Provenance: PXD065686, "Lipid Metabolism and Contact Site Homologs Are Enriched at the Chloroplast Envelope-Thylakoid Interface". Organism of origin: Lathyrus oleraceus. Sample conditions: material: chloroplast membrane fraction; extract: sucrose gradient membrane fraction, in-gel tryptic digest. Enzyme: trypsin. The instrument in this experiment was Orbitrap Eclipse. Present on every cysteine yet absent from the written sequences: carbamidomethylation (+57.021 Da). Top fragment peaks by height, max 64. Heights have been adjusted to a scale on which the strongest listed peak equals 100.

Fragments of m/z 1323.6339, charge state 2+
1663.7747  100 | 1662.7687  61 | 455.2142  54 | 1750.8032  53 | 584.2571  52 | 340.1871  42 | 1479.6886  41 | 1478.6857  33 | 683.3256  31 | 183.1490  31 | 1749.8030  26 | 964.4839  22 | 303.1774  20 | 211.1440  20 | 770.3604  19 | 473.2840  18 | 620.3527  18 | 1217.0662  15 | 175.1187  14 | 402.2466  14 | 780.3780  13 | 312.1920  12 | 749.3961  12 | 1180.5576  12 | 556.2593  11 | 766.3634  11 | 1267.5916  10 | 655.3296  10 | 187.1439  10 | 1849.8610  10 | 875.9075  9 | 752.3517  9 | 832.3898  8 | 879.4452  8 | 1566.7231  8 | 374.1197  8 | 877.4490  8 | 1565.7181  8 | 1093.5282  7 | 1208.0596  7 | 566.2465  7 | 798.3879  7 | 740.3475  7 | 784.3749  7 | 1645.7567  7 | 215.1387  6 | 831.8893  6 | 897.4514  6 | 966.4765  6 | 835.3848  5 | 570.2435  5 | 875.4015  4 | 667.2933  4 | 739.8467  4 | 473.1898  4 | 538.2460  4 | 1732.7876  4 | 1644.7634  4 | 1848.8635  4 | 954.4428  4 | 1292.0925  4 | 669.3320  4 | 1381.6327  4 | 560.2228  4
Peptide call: TLPIEDEVSPSPNSSESQEFAVQR, confident
Modified residues: none; Monoisotopic mass: 2645.2457 Da; Explained intensity: 81%; From protein: Uncharacterized protein (KIW84_051591, A0A9D4WMH7); Residues: 647-670; Residues the ladder does not order: T1-L2, I4-E7
Peak annotations:
  175.12 y1
  187.14 a2
  215.14 b2
  303.18 y2
  312.19 b3
  340.19 int. PIE
  374.12 int. EDE
  402.25 y3
  455.21 int. PIED
  473.19 int. EDEV
  473.28 y4
  584.26 int. PIEDE
  620.35 y5
  683.33 int. PIEDEV
  739.85 y13^2
  740.35 y13^2 M+1
  749.40 y6
  780.38 b7-H2O
  798.39 b7
  831.89 y15^2
  832.39 y15^2 M+1
  875.40 y16^2
  877.45 y7
  879.45 b8-H2O
  897.45 b8
  964.48 y8
  966.48 b9-H2O
  1093.53 y9
  1180.56 y10
  1208.06 y22-NH3^2
  1267.59 y11
  1381.63 y12
  1478.69 y13
  1479.69 y13 M+1
  1565.72 y14
  1566.72 y14 M+1
  1644.76 y15-H2O
  1645.76 y15-NH3
  1662.77 y15
  1663.77 y15 M+1
  1732.79 y16-NH3
  1749.80 y16
  1750.80 y16 M+1
  1848.86 y17